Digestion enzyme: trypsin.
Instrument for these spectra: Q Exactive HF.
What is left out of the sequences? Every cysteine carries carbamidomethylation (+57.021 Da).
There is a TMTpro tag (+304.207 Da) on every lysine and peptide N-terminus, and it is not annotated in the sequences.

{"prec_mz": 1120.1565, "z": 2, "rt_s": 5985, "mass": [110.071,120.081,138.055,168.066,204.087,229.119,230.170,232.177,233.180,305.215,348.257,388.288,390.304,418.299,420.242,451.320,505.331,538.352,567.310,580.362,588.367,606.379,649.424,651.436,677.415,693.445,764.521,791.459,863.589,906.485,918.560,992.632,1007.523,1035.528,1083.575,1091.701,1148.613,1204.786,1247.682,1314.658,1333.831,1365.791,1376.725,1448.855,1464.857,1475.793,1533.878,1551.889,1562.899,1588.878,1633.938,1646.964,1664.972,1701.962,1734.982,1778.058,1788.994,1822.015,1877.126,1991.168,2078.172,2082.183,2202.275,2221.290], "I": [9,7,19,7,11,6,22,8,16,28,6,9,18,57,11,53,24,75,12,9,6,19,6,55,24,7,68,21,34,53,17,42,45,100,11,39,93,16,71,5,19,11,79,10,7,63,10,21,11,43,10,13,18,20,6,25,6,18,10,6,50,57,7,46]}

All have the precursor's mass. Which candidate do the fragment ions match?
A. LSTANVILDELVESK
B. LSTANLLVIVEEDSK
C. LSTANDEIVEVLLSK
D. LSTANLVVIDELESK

Select C (LSTANDEIVEVLLSK). Matched b and y ion counts: 14 for A, 14 for B, 28 for C and 14 for D.

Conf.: near certain, 99%
Identified fragments:
| m/z | ion |
|---|---|
| 1035.528 | b7 |
| 1148.613 | b8 |
| 1376.725 | b10 |
| 538.352 | y2 |
| 1247.682 | b9 |
| 764.521 | y4 |
| 1475.793 | b11 |
| 418.299 | b1 |
| 651.436 | y3 |
| 906.485 | b6 |
| 451.320 | y1 |
| 1588.878 | b12 |
| 992.632 | y6 |
| 1091.701 | y7 |
| 863.589 | y5 |
| 305.215 | whole tag |
| 505.331 | b2 |
| 677.415 | b4 |
| 791.459 | b5 |
| 1701.962 | b13 |
| 1333.831 | y9 |
| 606.379 | b3 |
| 390.304 | a1 |
| 1822.015 | y14 |
| 1204.786 | y8 |
| 1562.899 | y11 |
| 1633.938 | y12 |
| 1448.855 | y10 |
| 649.424 | a4 |
| 1734.982 | y13 |
| 1788.994 | b14 |
| 588.367 | b3-H2O |
| 229.119 | internal VE |